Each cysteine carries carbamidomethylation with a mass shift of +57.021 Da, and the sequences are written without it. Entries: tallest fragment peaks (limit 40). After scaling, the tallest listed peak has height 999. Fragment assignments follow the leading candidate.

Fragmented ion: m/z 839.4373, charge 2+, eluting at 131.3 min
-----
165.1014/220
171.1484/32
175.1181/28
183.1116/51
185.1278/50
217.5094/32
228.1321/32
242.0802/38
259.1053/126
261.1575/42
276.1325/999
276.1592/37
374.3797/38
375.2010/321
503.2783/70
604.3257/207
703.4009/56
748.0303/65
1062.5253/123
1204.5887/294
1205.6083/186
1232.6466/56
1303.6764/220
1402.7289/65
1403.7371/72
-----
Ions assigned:
276.1592 → y2+ +EK
503.2783 → y4+ +NI
604.3257 → y5+ +T
703.4009 → y6+ +V
1204.5887 → y11+
1303.6764 → y12+ +V
276.1325 → b2+ +FQ
375.2010 → b3+ +V
1402.7289 → b13+
259.1053 → b2-NH3+
228.1321 → QV internal
1403.7371 → b13+ M+1
Candidates: {"FQVVGDDLTVTNIEK": "99%"}
PTMs: none
Elemental formula: C74H120N18O26
Calculated monoisotopic mass: 1676.8621 Da
Error: -1.2 ppm
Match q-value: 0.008
Measured neutral mass: 1676.860 Da
Cleavage: one end was not made by the enzyme
Residues the ladder does not order: F1-Q2, G5-T9, N12-I13, E14-K15

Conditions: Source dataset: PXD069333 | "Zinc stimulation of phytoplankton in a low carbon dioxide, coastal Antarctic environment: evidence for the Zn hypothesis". Shipboard incubation experiments with natural coastal Antarctic phytoplankton communities tested whether zinc, iron and vitamin B12 limit growth. Seawater was amended with iron, zinc, B12, combinations, or the iron chelator desferrioxamine B, and the biomass was analysed by metaproteomics to detect zinc and iron stress proteins. The sample: organism: marine phytoplankton community (marine metagenome); material: seawater particulate biomass on GFF filter; setting: coastal Antarctic surface ocean, shipboard incubation; treatment: unamended control. The digesting enzyme was trypsin. The measurements were made on Orbitrap Fusion.